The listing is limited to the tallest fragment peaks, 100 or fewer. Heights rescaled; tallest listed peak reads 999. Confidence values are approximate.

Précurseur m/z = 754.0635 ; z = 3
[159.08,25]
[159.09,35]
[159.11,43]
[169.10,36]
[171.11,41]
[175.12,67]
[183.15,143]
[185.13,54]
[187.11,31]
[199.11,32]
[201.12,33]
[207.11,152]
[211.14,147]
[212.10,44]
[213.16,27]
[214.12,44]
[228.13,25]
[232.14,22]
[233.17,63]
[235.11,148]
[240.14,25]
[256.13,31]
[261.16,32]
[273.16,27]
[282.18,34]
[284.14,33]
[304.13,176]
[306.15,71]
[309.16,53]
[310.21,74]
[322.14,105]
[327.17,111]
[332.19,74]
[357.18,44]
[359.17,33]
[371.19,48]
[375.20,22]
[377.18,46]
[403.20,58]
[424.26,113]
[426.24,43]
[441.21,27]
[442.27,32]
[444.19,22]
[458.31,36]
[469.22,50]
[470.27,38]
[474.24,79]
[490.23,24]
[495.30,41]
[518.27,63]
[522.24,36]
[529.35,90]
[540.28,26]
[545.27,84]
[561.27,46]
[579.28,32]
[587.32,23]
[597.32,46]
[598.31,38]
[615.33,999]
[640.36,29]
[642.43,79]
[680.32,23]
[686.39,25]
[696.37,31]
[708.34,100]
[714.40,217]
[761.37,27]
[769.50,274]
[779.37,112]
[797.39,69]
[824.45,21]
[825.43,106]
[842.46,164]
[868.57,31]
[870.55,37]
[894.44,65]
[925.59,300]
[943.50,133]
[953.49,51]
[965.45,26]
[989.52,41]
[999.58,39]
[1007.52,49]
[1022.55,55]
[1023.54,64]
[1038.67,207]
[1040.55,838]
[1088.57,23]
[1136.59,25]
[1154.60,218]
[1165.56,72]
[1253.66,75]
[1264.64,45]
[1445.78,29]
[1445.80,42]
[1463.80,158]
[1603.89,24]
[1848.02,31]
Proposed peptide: YASVSAFAPIVNPTQVPWGQK (0.99)
Mods: none | Species: Enterobacter cloacae | Order not shown by the fragments: Y1-A2, V4-A6, F7-A8, G19-K21
Peak assignments: internal-AS = 159.08, imm W = 159.09, internal-SV-28 = 159.11, internal-AP = 169.10, internal-PT-28 = 171.11, internal-PI-28 = 183.15, internal-SV = 187.11, internal-PT = 199.11, a2 = 207.11, internal-PI = 211.14, internal-NP = 212.10, internal-IV = 213.16, internal-VN = 214.12, internal-QV = 228.13, b2 = 235.11, internal-API = 282.18, b3-18 = 304.13, internal-SAF = 306.15, internal-PTQ-18 = 309.16, internal-PIV = 310.21, b3 = 322.14, internal-PTQ = 327.17, y3 = 332.19, internal-SAFA = 377.18, b4-18 = 403.20, internal-PIVN = 424.26, internal-PTQV = 426.24, internal-PWGQ = 469.22, b5-18 = 490.23, y4 = 518.27, b6-18 = 561.27, b6 = 579.28, y5 = 615.33, b7-18 = 708.34, y6 = 714.40, b8-18 = 779.37, b8 = 797.39, y7-17 = 825.43, y7 = 842.46, b9 = 894.44, y8 = 943.50, b10-18 = 989.52, b10 = 1007.52, y9-18 = 1022.55, y9 = 1040.55, y10-18 = 1136.59, y10 = 1154.60, y11 = 1253.66, y13-18 = 1445.80, y13 = 1463.80

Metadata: The biological source of the sample is Enterobacter cloacae. Digested with trypsin. For these measurements the instrument was Q Exactive Plus. Processing: isotope clusters collapsed and converted to charge 1; other peaks left as measured.